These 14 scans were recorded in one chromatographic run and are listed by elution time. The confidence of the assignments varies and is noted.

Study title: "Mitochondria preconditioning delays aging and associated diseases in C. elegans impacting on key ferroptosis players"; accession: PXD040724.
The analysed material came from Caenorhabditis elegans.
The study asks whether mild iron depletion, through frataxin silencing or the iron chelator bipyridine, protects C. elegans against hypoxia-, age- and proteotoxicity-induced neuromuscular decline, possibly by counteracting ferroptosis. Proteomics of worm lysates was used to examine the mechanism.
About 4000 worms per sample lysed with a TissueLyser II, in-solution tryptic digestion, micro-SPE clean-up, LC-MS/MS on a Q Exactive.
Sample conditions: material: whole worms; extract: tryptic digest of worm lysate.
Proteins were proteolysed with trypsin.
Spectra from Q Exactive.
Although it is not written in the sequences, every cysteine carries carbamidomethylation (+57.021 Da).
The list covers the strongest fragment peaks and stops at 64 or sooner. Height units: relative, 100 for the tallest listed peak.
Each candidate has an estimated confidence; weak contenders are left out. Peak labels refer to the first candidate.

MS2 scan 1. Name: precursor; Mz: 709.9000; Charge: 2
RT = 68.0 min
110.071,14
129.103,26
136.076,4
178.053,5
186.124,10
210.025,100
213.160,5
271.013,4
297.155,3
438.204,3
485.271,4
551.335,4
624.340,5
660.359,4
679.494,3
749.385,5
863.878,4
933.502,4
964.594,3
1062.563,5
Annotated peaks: 749.385 = y7 | 933.502 = y9 +AL | 1062.563 = y10 +E | 624.340 = y12(2+) +GK | 485.271 = b5 | 660.359 = y6-H2O
Best candidate: VAGKEALAVEAFGR picked at isotope +1, 90%
Elemental formula: C63H104N18O19

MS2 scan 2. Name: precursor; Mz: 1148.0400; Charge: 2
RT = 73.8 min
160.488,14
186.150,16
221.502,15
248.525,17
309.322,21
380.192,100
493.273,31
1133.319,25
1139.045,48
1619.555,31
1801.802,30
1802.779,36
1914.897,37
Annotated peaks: 1801.802 = y15 | 1914.897 = y16 +I | 380.192 = b3 +IEH | 493.273 = b4 +I | 1139.045 = p-NH3(2+)
Best candidate: IEHITDEIEQSTSDYEKEK picked at isotope +1, 60%

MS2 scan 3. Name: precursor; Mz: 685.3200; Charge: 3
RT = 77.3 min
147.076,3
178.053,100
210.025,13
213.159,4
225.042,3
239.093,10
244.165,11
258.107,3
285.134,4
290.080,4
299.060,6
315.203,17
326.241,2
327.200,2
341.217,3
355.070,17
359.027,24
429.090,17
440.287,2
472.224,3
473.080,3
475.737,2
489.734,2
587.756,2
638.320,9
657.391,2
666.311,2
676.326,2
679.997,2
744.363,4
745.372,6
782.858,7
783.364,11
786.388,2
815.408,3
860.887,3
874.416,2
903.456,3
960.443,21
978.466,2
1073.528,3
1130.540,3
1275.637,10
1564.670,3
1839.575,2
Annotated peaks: 315.203 = y3 +PAK | 657.391 = y6 +VKD | 903.456 = y8 +MD | 1275.637 = y11 +PFQ | 638.320 = y11(2+) | 782.858 = y13(2+) +CE | 258.107 = b3-H2O | 147.076 = a2 | 783.364 = y13(2+) M+1
Best candidate: SSTGGVCEPFQMDVKDPAK picked at isotope +1, 90%
Elemental formula: C86H137N23O31S2

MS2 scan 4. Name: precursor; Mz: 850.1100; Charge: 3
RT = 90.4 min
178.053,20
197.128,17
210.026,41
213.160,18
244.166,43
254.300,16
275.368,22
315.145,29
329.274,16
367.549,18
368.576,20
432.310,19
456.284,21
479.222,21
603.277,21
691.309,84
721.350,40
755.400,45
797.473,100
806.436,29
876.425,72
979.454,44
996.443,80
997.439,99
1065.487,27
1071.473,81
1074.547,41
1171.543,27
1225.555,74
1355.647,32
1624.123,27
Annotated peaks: 244.166 = y2 +PK | 1071.473 = y9 | 1355.647 = y12 +GQV | 876.425 = y16(2+) | 456.284 = b4 | 797.473 = b7 +EVI | 996.443 = y8-H2O | 997.439 = y8-NH3 | 197.128 = internal PV | 213.160 = internal LV
Best candidate: KLVDEVIPVAQ[Deamidated]GQVGNQHFDEPK, 40%; else KLVDEVIPVAQGQVGNQHFDEPK picked at isotope +1, 10%
A deamidated peptide is hard to tell from a heavier isotope of the unmodified one.

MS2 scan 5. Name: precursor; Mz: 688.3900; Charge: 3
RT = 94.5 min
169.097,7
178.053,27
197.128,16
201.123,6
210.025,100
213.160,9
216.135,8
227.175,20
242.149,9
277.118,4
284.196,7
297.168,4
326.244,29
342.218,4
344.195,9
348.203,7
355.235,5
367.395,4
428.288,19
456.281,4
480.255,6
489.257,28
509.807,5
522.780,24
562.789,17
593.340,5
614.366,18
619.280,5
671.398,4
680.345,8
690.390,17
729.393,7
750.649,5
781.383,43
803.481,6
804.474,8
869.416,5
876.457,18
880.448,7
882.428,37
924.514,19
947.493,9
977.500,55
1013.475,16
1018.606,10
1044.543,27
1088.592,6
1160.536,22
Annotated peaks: 428.288 = y4 | 614.366 = y5 +W | 729.393 = y6 +D | 876.457 = y7 +F | 947.493 = y8 +A | 1044.543 = y9 +P | 522.780 = y9(2+) | 216.135 = b2 +SK | 1018.606 = b9 | 509.807 = b9(2+) | 201.123 = y2-NH3 | 348.203 = internal PIH | 456.281 = internal KVDI | 480.255 = internal HKVD | 690.390 = internal PIHKVD
Best candidate: SKPIHKVDIPAFDWPIAK picked at isotope +1, 90%
Elemental formula: C99H152N24O24

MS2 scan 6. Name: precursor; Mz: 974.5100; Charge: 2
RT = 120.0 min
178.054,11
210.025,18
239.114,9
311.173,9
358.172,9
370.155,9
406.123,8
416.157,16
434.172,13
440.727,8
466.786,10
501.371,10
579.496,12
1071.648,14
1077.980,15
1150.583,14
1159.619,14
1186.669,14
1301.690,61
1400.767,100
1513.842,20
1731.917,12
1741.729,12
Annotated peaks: 501.371 = y4 | 1071.648 = y10 | 1186.669 = y11 +D | 1301.690 = y12 +D | 1400.767 = y13 +V | 1513.842 = y14 +I | 1731.917 = y16 +SM | 434.172 = b5 | 416.157 = b5-H2O
Best candidate: GASSMIVDDDAAIEALKLK picked at isotope +1, 90%
Elemental formula: C83H143N21O30S

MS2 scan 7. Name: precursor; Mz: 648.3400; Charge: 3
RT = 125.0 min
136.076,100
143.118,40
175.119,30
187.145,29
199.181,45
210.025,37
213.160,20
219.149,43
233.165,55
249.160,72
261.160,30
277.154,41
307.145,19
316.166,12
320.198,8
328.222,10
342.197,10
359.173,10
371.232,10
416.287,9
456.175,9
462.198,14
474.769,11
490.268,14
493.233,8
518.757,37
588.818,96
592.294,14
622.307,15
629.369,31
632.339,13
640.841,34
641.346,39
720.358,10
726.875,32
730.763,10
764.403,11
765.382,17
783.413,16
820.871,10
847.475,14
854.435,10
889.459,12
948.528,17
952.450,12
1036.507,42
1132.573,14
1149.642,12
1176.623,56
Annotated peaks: 175.119 = y1 +R | 847.475 = y7 | 948.528 = y8 +T | 474.769 = y8(2+) | 1176.623 = y10 +PM | 588.818 = y10(2+) | 726.875 = y12(2+) +FE | 783.413 = y13(2+) +L | 490.268 = b4 | 889.459 = y15-NH3(2+) | 359.173 = b3-H2O
Best candidate: FTQLFEPMTSLCALKR picked at isotope +1, 90%
Elemental formula: C87H140N22O24S2

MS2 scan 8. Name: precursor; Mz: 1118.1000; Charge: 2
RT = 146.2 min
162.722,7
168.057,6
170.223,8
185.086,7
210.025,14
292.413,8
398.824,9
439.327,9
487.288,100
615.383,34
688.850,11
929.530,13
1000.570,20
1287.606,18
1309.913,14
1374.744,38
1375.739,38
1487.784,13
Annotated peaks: 487.288 = y5 | 615.383 = y6 +K | 1000.570 = y10 | 1374.744 = y13 +CTL | 1375.739 = y13 M+1
Best candidate: VFQDGSLLCTLANSLKPGSVK picked at isotope +1, 90%
Elemental formula: C98H164N26O31S

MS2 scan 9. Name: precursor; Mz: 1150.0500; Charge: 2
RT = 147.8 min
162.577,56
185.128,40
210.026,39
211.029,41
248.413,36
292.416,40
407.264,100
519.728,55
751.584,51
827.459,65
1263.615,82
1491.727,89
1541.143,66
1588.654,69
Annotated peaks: 407.264 = y3 +FLK | 827.459 = y7 | 1263.615 = y11 | 1491.727 = y13 +NN | 185.128 = b2 +AI
Best candidate: AIAEYMQNNGYSESFSVFLK picked at isotope +1, 85%
Elemental formula: C104H152N24O33S

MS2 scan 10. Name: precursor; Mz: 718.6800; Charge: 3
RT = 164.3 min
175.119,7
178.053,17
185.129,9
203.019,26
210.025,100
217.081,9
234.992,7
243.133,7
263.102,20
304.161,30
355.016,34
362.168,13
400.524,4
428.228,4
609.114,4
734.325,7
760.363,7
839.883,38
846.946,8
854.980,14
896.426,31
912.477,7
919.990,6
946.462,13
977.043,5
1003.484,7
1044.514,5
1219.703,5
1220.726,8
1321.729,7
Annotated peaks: 175.119 = y1 +R | 304.161 = y2 +E | 734.325 = y6 | 839.883 = y14(2+) | 896.426 = y15(2+) +L | 1003.484 = y17(2+) +DV | 263.102 = b2 +FD | 362.168 = b3 +V
Best candidate: FDVLCVIRDSVDSVEDER picked at isotope +1, 90%
Elemental formula: C90H145N25O34S

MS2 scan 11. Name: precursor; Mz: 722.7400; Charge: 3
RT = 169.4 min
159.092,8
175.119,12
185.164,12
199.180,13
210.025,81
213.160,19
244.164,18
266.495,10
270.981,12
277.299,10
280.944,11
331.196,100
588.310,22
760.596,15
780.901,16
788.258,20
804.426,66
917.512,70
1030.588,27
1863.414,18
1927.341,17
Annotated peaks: 244.164 = y2 +PK | 331.196 = y3 +S | 804.426 = y7 | 917.512 = y8 +L | 1030.588 = y9 +I | 213.160 = b2 +VL | 185.164 = a2
Best candidate: VLITGSSSGGYLILSCLISPK picked at isotope +1, 90%
Elemental formula: C97H165N23O30S

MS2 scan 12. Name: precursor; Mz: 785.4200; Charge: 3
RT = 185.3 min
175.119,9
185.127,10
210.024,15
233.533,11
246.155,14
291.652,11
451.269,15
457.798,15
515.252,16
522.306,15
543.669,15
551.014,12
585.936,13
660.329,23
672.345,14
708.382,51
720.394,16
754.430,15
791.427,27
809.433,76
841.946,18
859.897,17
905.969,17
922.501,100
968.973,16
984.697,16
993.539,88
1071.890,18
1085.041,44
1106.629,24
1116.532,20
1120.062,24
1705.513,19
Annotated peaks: 175.119 = y1 +R | 451.269 = y3 +YI | 522.306 = y4 +A | 708.382 = y5 +W | 809.433 = y6 +T | 922.501 = y7 +I | 993.539 = y8 +A | 1106.629 = y9 +L | 791.427 = y6-H2O | 1116.532 = b13-H2O | 185.127 = internal LA
Best candidate: VGSVASAPYGSASILAITWAYIR picked at isotope +1, 90%
Elemental formula: C109H169N27O31

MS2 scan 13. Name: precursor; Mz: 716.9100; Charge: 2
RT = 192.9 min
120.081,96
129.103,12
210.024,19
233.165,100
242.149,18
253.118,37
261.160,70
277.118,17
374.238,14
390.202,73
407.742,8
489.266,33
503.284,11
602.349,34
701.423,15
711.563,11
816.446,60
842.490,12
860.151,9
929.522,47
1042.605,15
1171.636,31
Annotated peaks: 374.238 = y3 +NLK | 489.266 = y4 +D | 602.349 = y5 +L | 701.423 = y6 +V | 816.446 = y7 +D | 929.522 = y8 +L | 1042.605 = y9 +L | 261.160 = b2 +IF | 390.202 = b3 +E | 503.284 = b4 +L | 129.103 = y1-H2O | 233.165 = a2 | 277.118 = internal FE | 120.081 = F immonium
Best candidate: IFELLDVLDNLK picked at isotope +1, 99%
Elemental formula: C67H110N14O20

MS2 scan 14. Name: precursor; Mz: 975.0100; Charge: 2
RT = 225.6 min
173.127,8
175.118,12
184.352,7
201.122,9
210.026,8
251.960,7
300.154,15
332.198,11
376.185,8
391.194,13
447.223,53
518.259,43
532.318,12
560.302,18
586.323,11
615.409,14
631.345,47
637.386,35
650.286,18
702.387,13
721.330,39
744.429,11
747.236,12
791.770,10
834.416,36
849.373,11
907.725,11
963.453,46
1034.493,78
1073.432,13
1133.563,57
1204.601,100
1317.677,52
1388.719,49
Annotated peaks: 175.118 = y1 +R | 391.194 = y3 +SE | 650.286 = y5 +QM | 721.330 = y6 +A | 834.416 = y7 +L | 963.453 = y8 +E | 1034.493 = y9 +A | 1133.563 = y10 +V | 1204.601 = y11 +A | 1317.677 = y12 +I | 1388.719 = y13 +A | 300.154 = b3 +ALD | 447.223 = b4 +F | 560.302 = b5 +L | 631.345 = b6 +A | 744.429 = b7 +I | 332.198 = internal FLA | 376.185 = internal LDF
Best candidate: ALDFLAIAVAELAQMSER picked at isotope +1, 99%
Elemental formula: C86H142N22O27S